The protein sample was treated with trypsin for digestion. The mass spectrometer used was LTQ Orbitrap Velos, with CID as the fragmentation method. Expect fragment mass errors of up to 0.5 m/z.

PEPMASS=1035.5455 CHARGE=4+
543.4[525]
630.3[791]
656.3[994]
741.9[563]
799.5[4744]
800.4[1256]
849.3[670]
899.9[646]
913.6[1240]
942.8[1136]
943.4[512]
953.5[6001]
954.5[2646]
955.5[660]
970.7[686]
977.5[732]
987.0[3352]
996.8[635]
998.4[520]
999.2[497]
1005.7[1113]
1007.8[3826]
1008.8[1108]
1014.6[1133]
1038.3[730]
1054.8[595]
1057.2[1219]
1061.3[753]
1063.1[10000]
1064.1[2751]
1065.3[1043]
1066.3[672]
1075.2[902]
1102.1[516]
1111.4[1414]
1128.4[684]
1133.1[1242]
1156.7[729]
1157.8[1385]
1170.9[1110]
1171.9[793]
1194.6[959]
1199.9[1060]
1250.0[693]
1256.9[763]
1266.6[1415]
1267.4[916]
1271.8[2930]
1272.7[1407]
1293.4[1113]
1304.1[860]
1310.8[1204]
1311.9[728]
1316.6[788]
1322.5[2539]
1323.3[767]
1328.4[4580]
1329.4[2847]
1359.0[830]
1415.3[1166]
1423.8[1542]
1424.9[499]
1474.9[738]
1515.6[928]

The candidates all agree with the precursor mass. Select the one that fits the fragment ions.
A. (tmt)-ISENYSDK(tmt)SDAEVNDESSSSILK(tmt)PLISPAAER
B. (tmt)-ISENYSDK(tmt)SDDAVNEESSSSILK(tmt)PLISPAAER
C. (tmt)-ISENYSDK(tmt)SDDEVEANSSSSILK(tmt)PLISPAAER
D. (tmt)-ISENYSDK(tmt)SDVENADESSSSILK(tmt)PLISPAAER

Which one? D, (tmt)-ISENYSDK(tmt)SDVENADESSSSILK(tmt)PLISPAAER. Counting the matched b and y ions gives 29 for A, 28 for B, 27 for C and 33 for D.

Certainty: 0.99
Peaks accounted for:
543.4: y5
630.3: y6
656.3: b4-NH3 or y10++
741.9: b9++
799.5: b10++
913.6: b12++
942.8: y16++
953.5: y9
954.5: y9 13C
970.7: b13++
1007.8: y17++
1038.3: b7
1063.1: b23+++
1102.1: y27+++
1133.1: b25+++
1157.8: y20++
1170.9: b26+++
1194.6: y29+++
1199.9: b27+++
1266.6: y31+++
1271.8: y22++
1310.8: y10
1311.9: y10 13C
1322.5: b31+++
1359.0: b21++
1415.3: b22++
1423.8: y11
1424.9: y11 13C